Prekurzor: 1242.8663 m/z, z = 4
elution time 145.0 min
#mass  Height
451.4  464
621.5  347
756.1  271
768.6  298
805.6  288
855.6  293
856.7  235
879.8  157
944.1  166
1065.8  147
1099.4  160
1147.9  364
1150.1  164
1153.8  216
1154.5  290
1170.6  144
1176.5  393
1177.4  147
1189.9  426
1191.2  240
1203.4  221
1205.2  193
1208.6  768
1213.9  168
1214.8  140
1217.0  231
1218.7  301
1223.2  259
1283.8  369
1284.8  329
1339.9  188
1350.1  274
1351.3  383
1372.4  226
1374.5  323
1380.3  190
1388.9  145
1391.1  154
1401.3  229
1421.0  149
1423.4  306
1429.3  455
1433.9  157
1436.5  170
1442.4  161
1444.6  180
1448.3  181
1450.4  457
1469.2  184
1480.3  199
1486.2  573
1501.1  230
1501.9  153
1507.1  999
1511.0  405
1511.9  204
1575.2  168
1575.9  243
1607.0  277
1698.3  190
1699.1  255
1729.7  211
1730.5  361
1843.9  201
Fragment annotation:
  451.4 y1
  621.5 y3
  768.6 y4
  855.6 y5
  1283.8 y9
  1511.0 y11
  756.1 y11^2+
  805.6 b5
  1421.0 b23^2+
  1607.0 b26^2+
  1729.7 b28^2+
  1843.9 b30^2+
  1284.8 y9 M+1
  1511.9 y11 M+1
Top hit: TASIK(tmtpro)PEVALLDTQDMENM(ox)SDDDGWEFVNLGDQQSFGIK(tmtpro)
Probability: 45%
Could also be: TASIK(tmtpro)PEVALLDTQDM(ox)ENMSDDDGWEFVNLGDQQSFGIK(tmtpro) (confidence 35%)
From protein: Importin-5 (IPO5, O00410)
Taxon: Homo sapiens

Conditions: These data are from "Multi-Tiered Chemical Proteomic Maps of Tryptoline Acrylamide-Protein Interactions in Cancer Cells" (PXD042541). Biological source: Homo sapiens. Digestion: trypsin. The technique used to fragment the peptides was CID. Low-resolution MS/MS; allow 0.5 m/z on fragment masses.